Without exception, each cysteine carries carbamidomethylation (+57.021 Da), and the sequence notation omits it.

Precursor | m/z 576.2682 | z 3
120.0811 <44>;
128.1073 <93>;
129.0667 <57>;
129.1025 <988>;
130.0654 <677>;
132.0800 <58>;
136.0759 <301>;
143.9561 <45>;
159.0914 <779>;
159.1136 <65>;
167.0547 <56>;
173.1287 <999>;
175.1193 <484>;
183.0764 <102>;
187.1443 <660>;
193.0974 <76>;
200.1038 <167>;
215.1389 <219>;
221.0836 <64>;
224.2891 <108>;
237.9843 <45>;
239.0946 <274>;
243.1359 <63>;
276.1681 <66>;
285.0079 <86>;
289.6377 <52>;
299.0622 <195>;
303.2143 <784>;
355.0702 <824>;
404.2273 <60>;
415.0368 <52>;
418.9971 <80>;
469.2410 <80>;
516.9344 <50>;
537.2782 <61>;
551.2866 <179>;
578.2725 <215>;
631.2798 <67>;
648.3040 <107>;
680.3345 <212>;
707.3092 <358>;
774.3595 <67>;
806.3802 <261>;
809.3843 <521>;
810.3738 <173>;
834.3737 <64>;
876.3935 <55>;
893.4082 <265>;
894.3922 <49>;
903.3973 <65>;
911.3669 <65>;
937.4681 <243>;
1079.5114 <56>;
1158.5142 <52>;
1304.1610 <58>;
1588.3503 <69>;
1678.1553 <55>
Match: KGYNGQWSVECDKR
Chance of being right: 0.99
Mods: only the fixed ones
Theoretical neutral mass: 1725.7893 Da
Mass error: -3.8 ppm
Bonds covered: 7 of 13
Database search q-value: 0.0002
Protein's organism: Verticillium dahliae
Measured neutral mass: 1725.783 Da
Order not shown by the fragments: K1-Q6, C11-D12
Fragment matches:
- imm Y, 136.0759
- imm W, 159.0914
- y(1)+, 175.1193
- y(4)++, 289.6377
- y(2)+, 303.2143
- y(4)+, 578.2725
- b(6)-NH3+, 631.2798
- b(6)+, 648.3040
- y(5)+, 707.3092
- y(6)+, 806.3802
- b(7)+, 834.3737
- y(7)-NH3+, 876.3935
- y(7)+, 893.4082
- b(8)-H2O+, 903.3973
- y(8)+, 1079.5114

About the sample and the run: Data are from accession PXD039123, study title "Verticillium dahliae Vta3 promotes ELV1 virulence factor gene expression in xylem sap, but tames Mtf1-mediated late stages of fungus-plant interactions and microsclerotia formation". Taxonomy: Verticillium dahliae JR2. Sample details: strain: JR2; material: mycelium; medium: potato dextrose medium; time: 5 days growth; extract: GFP-Trap pull-down eluate. Protease for the digest: trypsin. Source instrument: Q Exactive HF. Peaks come from MaxQuant's processed lists, in which most multiply charged fragments are given as 1+.